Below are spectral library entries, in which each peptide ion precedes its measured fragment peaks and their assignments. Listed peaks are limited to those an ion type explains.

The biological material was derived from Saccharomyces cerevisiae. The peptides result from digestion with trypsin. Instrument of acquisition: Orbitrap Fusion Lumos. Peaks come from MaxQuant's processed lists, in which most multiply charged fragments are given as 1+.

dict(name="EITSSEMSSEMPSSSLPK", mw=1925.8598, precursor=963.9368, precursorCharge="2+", peak_list={215.139: (0.54, "a2"), 217.082: (0.11, "SE internal"), 225.123: (0.09, "b2-H2O"), 226.155: (0.11, "y2-H2O"), 243.134: (0.22, "b2"), 244.165: (0.55, "y2"), 326.171: (0.37, "b3-H2O"), 348.122: (0.11, "SEM internal"), 357.250: (0.13, "y3"), 405.161: (0.09, "TSSE internal"), 413.207: (0.19, "b4-H2O"), 472.241: (0.18, "PSSSL internal"), 629.277: (0.11, "b6-H2O"), 715.400: (1.00, "y7"), 846.440: (0.36, "y8"), 975.483: (0.18, "y9"), 1062.515: (0.39, "y10"), 1149.546: (0.86, "y11"), 1280.589: (0.48, "y12"), 1409.634: (0.15, "y13"), 1496.655: (0.18, "y14"), 1583.696: (0.15, "y15")})
Reliability: confident